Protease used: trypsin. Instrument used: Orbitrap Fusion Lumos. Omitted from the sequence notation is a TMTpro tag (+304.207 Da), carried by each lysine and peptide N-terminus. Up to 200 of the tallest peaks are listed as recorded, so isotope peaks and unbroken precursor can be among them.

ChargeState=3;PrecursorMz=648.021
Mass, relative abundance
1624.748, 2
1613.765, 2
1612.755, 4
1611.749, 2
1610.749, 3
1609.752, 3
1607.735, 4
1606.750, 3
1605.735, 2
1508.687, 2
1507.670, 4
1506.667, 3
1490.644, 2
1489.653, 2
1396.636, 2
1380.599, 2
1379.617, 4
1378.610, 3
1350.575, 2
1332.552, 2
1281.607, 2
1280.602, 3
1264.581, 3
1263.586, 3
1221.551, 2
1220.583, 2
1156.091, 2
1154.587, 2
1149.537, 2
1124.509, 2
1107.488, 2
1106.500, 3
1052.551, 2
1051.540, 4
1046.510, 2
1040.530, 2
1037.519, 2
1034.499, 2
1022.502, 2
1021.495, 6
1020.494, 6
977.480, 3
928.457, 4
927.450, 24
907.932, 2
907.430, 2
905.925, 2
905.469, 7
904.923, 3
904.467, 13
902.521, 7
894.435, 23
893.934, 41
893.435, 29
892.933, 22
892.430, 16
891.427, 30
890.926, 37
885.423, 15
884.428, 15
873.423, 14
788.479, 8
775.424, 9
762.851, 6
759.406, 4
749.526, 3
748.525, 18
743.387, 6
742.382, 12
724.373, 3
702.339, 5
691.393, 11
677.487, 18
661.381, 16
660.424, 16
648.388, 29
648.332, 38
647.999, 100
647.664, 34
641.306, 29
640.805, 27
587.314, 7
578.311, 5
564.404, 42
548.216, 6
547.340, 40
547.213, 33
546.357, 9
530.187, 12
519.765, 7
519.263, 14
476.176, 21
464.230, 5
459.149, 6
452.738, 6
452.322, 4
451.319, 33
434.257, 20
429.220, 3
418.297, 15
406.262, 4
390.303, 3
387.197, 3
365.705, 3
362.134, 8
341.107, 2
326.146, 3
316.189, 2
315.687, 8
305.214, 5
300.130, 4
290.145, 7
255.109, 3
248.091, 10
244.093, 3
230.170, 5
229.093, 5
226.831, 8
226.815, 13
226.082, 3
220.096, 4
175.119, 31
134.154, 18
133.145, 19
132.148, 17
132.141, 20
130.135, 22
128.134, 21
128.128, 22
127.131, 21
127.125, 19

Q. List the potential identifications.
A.
1. EIIQNLPQDLSPDR | 99%

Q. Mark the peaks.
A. 547.340 b2+ | 175.119 y1+ | 927.450 y8+ | 128.128 reporter | 130.135 reporter | 127.131 reporter | 128.134 reporter | 434.257 b1+ | 132.141 reporter | 127.125 reporter | 133.145 reporter | 134.154 reporter | 132.148 reporter | 660.424 b3+ | 788.479 b4+ | 902.521 b5+ | 587.314 y5+ | 290.145 y2+ | 464.230 y8++ | 702.339 y6+ | 305.214 tag ion | 928.457 y8+ 13C | 406.262 a1+ | 387.197 y3+ | 1040.530 y9+ | 1154.587 y10+
Probably co-isolated: LQDNEFMEALRDR, charge 3, m/z 647.67; its peaks: 546.357 b2+ | 661.381 b3+ | 759.406 y6+ | 775.424 b4+ | 904.467 b5+ | 1037.519 y8+ | 1051.540 b6+ | 1280.602 y10+